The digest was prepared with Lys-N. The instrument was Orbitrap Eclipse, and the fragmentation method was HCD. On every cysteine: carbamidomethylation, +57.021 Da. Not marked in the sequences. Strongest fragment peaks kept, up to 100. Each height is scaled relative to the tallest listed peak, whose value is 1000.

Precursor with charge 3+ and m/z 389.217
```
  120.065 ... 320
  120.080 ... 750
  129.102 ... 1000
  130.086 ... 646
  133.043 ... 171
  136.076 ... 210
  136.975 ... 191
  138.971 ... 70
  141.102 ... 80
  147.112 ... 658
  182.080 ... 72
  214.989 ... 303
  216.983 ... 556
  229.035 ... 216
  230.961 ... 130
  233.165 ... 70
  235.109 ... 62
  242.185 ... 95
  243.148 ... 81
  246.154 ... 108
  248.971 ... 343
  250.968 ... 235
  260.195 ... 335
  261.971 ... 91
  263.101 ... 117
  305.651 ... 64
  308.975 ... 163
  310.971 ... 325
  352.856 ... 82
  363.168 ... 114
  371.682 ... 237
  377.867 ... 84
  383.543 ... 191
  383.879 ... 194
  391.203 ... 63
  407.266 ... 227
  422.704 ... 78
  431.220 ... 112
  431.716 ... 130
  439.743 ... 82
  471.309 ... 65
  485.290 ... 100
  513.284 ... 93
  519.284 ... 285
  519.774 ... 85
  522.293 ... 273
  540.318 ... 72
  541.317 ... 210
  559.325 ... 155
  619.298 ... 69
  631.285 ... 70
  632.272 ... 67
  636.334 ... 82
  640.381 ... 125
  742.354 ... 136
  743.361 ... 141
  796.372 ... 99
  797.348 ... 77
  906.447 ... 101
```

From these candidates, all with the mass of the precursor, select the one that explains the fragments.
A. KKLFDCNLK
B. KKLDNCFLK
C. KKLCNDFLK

Option C. Tally of matched b and y ions: 6 for A, 7 for B and 9 for C.

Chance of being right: 0.99
Peak labels: {"120.080": "F immonium", "129.102": "b2++", "130.086": "y1-NH3", "133.043": "C(cam) immonium", "147.112": "y1", "235.109": "DF-CO internal", "242.185": "y2-H2O", "260.195": "y2", "263.101": "DF internal", "371.682": "b6-NH3++", "383.543": "prec-NH3+++", "383.879": "prec-NH3+++ 13C", "407.266": "y3", "513.284": "b4-NH3", "519.284": "y8++", "522.293": "y4", "619.298": "y5-NH3", "636.334": "y5", "742.354": "b6-NH3", "796.372": "y6", "906.447": "b7"}